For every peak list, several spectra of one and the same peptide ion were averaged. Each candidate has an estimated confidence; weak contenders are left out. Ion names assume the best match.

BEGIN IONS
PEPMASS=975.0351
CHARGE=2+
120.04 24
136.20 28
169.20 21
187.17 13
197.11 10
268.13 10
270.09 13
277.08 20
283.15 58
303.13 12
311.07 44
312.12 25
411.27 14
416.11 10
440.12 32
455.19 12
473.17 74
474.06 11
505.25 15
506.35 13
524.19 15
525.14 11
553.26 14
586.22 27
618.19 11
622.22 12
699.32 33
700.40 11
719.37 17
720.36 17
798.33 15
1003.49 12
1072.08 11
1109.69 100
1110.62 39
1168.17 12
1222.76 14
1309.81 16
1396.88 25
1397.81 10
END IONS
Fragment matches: 416.11 [y4], 473.17 [y5 +G], 586.22 [y6 +I], 699.32 [y7 +L], 798.33 [y8 +V], 1109.69 [y11 +PTL], 1222.76 [y12 +L], 1309.81 [y13 +S], 1396.88 [y14 +S], 311.07 [b2 +YF], 440.12 [b3 +E], 553.26 [b4 +L], 187.17 [y2-NH3], 455.19 [y5-H2O], 622.22 [b5-H2O], 283.15 [a2], 120.04 [F immonium], 474.06 [y5 M+1], 700.40 [y7 M+1], 1110.62 [y11 M+1], 1397.81 [y14 M+1]
Top hit: YFELSSLPTLVLIGPDGK
Match probability: 99%
Modified residues: none; Molecular formula: C92H145N19O27; Monoisotopic mass: 1948.0557 Da; Cleavages seen: 11 of 17

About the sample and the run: The sample material stems from Zea mays. Spectra were acquired by HCD fragmentation. Fragment tolerance: 0.5 m/z.